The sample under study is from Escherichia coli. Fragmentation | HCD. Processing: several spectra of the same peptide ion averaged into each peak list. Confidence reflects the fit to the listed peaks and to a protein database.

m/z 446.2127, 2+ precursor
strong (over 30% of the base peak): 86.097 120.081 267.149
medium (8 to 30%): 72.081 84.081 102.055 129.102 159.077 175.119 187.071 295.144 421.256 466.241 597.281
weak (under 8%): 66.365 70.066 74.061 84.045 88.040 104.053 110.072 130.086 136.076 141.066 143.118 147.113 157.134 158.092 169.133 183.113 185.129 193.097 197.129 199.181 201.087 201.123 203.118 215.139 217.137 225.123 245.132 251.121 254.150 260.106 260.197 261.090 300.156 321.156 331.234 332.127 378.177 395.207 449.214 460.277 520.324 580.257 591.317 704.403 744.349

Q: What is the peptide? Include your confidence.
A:
1. FFMAGYR - very high

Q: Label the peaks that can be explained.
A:
  104.053 Imm-M
  120.081 Imm-F
  136.076 Imm-Y
  158.092 y1-NH3
  175.119 y1
  260.106 MAG internal
  267.149 a2
  295.144 b2
  321.156 y2-NH3
  378.177 y3-NH3
  395.207 y3
  449.214 y4-NH3
  466.241 y4
  580.257 y5-NH3
  597.281 y5
  744.349 y6

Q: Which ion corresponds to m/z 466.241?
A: m/z 466.241 is y4: the last 4 residues (AGYR), charge 1+.

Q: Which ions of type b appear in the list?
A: b2.